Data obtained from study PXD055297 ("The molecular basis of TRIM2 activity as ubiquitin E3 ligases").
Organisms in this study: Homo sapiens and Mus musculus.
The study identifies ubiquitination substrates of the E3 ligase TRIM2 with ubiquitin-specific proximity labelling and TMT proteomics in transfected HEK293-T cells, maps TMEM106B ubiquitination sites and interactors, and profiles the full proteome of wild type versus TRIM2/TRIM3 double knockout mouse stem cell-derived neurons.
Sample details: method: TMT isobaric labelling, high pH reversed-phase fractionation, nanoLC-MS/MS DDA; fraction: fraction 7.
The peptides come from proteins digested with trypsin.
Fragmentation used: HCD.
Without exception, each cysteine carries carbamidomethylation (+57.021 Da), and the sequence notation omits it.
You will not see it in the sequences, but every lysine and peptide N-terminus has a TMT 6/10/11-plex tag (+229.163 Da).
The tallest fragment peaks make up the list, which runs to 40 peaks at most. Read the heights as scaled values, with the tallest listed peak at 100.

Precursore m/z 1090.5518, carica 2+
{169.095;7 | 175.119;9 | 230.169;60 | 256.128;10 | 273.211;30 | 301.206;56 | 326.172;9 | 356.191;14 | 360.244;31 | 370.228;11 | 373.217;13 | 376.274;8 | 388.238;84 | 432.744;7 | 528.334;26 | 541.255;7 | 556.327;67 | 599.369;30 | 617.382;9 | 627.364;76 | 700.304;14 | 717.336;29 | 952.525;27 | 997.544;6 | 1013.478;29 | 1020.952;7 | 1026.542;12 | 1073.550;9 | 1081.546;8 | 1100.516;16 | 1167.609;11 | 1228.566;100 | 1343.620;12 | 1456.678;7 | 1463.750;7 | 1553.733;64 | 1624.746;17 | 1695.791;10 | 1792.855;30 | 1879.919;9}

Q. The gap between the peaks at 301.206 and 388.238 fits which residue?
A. Measured gap 87.032 versus residue mass 87.032: a match to serine (S).

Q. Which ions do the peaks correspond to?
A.
ion	m/z
y1	175.119
y3	373.217
y6	717.336
y9	1013.478
y10	1100.516
y12	1228.566
y14	1456.678
y15	1553.733
y17	1695.791
y18	1792.855
b1	301.206
b2	388.238
b4	556.327
b5	627.364
b8	952.525
b11	1167.609
b14	1463.750
y3-NH3	356.191
y6-NH3	700.304
b2-H2O	370.228
a1	273.211
a2	360.244
a4	528.334
a5	599.369
parent-H2O++	1081.546
int PA	169.095
int SPA	256.128
int PLD	326.172
cleaved tag	230.169

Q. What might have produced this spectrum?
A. ASPAAPLDGASPAQPSCPTR
Confidence: confident